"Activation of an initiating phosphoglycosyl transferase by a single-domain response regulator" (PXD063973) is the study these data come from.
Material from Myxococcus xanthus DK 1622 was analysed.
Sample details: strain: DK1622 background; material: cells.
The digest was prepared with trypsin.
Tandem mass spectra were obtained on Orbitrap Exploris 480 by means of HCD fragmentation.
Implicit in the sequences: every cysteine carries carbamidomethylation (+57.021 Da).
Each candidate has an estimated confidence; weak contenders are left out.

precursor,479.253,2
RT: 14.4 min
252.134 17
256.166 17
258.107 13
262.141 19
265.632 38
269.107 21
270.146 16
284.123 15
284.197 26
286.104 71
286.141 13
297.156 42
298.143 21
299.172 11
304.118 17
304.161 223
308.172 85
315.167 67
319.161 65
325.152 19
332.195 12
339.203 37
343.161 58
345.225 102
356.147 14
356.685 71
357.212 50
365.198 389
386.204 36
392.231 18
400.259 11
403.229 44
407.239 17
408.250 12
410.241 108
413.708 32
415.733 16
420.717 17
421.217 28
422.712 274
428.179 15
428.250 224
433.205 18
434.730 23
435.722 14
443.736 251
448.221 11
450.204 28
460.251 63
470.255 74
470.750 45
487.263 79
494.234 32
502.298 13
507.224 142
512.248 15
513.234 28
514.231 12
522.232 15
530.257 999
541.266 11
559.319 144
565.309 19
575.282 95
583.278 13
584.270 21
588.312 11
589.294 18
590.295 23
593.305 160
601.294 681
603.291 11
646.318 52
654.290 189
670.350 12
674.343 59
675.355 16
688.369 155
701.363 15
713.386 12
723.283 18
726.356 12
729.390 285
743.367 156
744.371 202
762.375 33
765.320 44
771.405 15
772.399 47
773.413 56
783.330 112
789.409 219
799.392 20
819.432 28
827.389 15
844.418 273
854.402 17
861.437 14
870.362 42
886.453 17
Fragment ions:
403.229 → y3
502.298 → y4
559.319 → y5
789.409 → y7
443.736 → y8++
270.146 → b3
386.204 → y3-NH3
670.350 → y6-H2O
771.405 → y7-H2O
434.730 → y8-H2O++
252.134 → b3-H2O
Sequence: APTEGVLDR (0.90)
PTMs: none
Theoretical neutral mass: 956.4927 Da
Share of listed intensity explained: 10%
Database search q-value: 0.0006
Observed mass: 956.491 Da
Stretches of unproven order: L7-R9
Further peaks fit a co-eluting peptide: SSEFGMGDK, charge 2, m/z 479.20; its peaks: y2 262.141, y3 319.161, y4 450.204, y5 507.224, y6 654.290, y7 783.330, y8 870.362